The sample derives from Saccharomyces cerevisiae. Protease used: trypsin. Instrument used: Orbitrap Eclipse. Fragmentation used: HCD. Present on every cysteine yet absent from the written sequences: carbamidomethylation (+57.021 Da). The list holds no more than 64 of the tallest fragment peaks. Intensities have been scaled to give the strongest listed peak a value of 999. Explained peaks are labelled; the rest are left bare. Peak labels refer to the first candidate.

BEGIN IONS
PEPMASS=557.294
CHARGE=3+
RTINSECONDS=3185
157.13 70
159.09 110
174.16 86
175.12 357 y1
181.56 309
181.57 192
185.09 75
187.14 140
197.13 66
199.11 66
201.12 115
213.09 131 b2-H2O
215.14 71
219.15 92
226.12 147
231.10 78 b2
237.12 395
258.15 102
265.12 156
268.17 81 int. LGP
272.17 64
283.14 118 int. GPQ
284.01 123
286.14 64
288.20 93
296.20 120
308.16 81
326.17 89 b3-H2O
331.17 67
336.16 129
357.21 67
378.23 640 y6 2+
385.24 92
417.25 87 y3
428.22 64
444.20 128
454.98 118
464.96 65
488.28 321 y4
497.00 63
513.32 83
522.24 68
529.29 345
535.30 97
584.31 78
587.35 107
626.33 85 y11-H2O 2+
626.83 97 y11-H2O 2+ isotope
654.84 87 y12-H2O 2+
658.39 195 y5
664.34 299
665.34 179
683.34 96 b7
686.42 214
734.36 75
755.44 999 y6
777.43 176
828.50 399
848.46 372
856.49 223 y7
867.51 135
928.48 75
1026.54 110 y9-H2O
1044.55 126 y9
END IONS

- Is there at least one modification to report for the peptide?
  Yes, this peptide carries acetylation on K11.

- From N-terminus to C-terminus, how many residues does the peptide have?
  Residues: 15.

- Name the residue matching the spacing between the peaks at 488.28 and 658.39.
  Here the gap is 170.11, a match for lysine (K) with acetylation with its residue mass of 170.11.

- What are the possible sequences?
  ETLGPQGMTPK[Acetyl]ALER
Assignment confidence: very high
Further peaks fit a co-eluting peptide: TYAIEVFNR, 2+, precursor 556.79. Ions: b2 265.12, b3 336.16, y4 535.30, y5 664.34, y6 777.43, y7 848.46